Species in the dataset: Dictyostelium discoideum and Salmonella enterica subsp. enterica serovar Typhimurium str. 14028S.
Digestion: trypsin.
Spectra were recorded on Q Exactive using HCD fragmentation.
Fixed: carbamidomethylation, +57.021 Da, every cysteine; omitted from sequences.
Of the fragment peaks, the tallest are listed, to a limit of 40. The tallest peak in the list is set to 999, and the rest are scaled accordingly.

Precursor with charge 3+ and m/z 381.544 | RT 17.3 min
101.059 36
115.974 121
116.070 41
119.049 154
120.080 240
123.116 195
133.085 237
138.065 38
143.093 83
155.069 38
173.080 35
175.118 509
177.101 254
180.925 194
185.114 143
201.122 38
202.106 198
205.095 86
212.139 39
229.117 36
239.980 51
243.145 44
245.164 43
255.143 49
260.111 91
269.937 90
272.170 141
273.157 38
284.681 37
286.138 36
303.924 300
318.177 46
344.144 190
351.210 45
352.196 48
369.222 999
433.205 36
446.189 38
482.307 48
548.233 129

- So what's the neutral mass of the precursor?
  With 1.00728 as the proton mass, (m/z − 1.00728) × 3 = 1141.610 Da.

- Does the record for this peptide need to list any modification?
  The answer is no.

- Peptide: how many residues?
  Length: 10 residues.

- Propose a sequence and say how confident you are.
    GFIDDIIPPR - 99%

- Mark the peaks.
  y1+ at 175.118; y2+ at 272.170; y3+ at 369.222; y3++ at 185.114; y4+ at 482.307; b2+ at 205.095; b3+ at 318.177; b4+ at 433.205; b5+ at 548.233; y2-NH3+ at 255.143; y3-H2O+ at 351.210; y3-NH3+ at 352.196; a2+ at 177.101; internal ID-CO at 201.122; internal ID at 229.117; internal IDD at 344.144; immonium F at 120.080